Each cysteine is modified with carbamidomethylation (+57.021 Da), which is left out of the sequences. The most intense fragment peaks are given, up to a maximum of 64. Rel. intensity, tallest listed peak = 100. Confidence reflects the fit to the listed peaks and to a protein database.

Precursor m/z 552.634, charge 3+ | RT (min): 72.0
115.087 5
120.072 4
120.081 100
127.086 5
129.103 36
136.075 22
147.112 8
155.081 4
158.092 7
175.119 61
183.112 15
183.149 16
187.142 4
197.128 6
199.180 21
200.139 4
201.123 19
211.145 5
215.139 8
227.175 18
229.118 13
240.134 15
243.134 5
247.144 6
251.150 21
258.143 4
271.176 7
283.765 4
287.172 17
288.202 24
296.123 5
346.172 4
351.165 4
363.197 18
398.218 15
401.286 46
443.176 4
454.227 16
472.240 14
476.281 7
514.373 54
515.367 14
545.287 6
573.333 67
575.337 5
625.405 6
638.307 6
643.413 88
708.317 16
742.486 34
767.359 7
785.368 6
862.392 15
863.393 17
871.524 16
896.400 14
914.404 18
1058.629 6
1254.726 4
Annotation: 175.12: y1, 288.20: y2, 401.29: y3, 514.37: y4, 643.41: y5, 742.49: y6, 871.52: y7, 258.14: b2, 472.24: b4, 785.37: b7, 914.40: b8, 158.09: y1-NH3, 271.18: y2-NH3, 625.41: y5-H2O, 240.13: b2-H2O, 454.23: b4-H2O, 638.31: b6-H2O, 767.36: b7-H2O, 896.40: b8-H2O, 199.18: internal IL-CO, 201.12: internal EV-CO, 215.14: internal EI-CO, 227.18: internal IL, 229.12: internal EV, 243.13: internal EI, 443.18: internal PSEE
Candidates:
  EKVDPSEEVEILLR, 99%
Modifications: none; Share of listed intensity explained: 52%; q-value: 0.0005; Protein match: Ribosomal protein S6 kinase (DPMN_046043, A0A9D4I1X2); Taxon: Dreissena polymorpha; Order taken from the database: E1-K2, V3-D4, P5-E7

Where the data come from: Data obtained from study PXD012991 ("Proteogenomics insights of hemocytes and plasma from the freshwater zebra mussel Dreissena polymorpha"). Sample source (organism): Dreissena polymorpha. Enzyme used for proteolysis: trypsin. Measurements were performed with Q Exactive as the instrument.